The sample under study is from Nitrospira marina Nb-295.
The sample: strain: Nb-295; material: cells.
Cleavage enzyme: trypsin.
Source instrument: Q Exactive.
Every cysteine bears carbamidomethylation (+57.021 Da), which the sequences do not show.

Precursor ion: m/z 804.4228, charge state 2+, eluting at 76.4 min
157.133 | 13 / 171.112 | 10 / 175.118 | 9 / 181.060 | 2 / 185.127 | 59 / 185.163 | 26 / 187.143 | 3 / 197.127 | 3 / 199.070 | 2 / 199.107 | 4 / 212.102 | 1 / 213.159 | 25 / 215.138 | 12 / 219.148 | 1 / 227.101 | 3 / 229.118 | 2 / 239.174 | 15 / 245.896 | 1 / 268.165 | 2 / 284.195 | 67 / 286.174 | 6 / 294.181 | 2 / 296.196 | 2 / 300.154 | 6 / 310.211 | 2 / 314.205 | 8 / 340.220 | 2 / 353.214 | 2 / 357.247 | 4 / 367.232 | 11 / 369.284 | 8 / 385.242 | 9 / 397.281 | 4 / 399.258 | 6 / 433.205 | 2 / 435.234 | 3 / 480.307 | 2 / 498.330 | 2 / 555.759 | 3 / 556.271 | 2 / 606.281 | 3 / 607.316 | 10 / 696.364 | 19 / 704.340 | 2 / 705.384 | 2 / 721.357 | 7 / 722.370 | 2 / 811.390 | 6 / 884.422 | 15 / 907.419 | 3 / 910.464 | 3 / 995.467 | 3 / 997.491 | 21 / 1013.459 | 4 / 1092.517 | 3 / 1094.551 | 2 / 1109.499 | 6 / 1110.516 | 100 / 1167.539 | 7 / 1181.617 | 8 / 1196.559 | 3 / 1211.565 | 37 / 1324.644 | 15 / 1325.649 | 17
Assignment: IVAITPEYNPTAYR
Confidence: 0.75
Other candidates: none of these - 0.25
Neutral mass: 1606.831 Da
Fragment annotation:
157.133 | 13 <internal-AI-CO> / 171.112 | 10 <internal-VA> / 175.118 | 9 <y1> / 181.060 | 2 <?> / 185.127 | 59 <internal-AI> / 185.163 | 26 <a2> / 187.143 | 3 <internal-IT-CO> / 197.127 | 3 <internal-IT-H2O> / 199.070 | 2 <?> / 199.107 | 4 <internal-TP> / 212.102 | 1 <internal-NP> / 213.159 | 25 <b2> / 215.138 | 12 <internal-IT> / 219.148 | 1 <?> / 227.101 | 3 <internal-PE> / 229.118 | 2 <?> / 239.174 | 15 <?> / 245.896 | 1 <?> / 268.165 | 2 <internal-AIT-H2O> / 284.195 | 67 <b3> / 286.174 | 6 <internal-AIT> / 294.181 | 2 <?> / 296.196 | 2 <?> / 300.154 | 6 <?> / 310.211 | 2 <?> / 314.205 | 8 <?> / 340.220 | 2 <?> / 353.214 | 2 <?> / 357.247 | 4 <?> / 367.232 | 11 <?> / 369.284 | 8 <a4> / 385.242 | 9 <internal-VAIT> / 397.281 | 4 <b4> / 399.258 | 6 <?> / 433.205 | 2 <internal-PTAY> / 435.234 | 3 <?> / 480.307 | 2 <?> / 498.330 | 2 <b5> / 555.759 | 3 <y9++> / 556.271 | 2 <?> / 606.281 | 3 <y10++> / 607.316 | 10 <y5> / 696.364 | 19 <?> / 704.340 | 2 <y6-NH3> / 705.384 | 2 <?> / 721.357 | 7 <y6> / 722.370 | 2 <?> / 811.390 | 6 <?> / 884.422 | 15 <y7> / 907.419 | 3 <?> / 910.464 | 3 <?> / 995.467 | 3 <?> / 997.491 | 21 <?> / 1013.459 | 4 <y8> / 1092.517 | 3 <?> / 1094.551 | 2 <?> / 1109.499 | 6 <?> / 1110.516 | 100 <y9> / 1167.539 | 7 <?> / 1181.617 | 8 <b11-H2O> / 1196.559 | 3 <?> / 1211.565 | 37 <y10> / 1324.644 | 15 <y11> / 1325.649 | 17 <y11 isotope>